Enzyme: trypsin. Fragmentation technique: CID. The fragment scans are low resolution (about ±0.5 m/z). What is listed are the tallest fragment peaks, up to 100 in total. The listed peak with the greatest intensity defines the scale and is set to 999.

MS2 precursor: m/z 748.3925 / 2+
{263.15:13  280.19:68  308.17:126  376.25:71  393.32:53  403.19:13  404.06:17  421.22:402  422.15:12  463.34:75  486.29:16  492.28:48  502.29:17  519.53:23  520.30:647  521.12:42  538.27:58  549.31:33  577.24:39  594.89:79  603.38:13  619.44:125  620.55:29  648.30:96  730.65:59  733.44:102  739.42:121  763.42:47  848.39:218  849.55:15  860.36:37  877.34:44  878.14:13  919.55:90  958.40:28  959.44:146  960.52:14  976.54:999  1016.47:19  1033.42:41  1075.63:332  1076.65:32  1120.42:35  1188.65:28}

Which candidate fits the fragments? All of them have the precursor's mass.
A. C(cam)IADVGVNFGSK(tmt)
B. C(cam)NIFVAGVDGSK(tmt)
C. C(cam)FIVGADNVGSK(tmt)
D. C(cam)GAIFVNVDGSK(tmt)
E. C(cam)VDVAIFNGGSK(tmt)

The answer is C.

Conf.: confident
Peaks accounted for:
280.19 a2
308.17 b2
376.25 y1
393.32 a3
403.19 b3-H2O
421.22 b3
422.15 b3+i
463.34 y2
492.28 a4
520.30 b4 or y3
538.27 y9^2
549.31 a5
577.24 b5
594.89 y10^2
619.44 y4
620.55 y4+i
648.30 b6
733.44 y5
739.42 precursor-H2O^2
763.42 b7
848.39 y6
849.55 y6+i
860.36 b8-NH3
877.34 b8
878.14 b8+i
919.55 y7
959.44 b9-NH3
960.52 b9-NH3+i
976.54 y8
1016.47 b10-NH3
1033.42 b10
1075.63 y9
1076.65 y9+i
1120.42 b11
1188.65 y10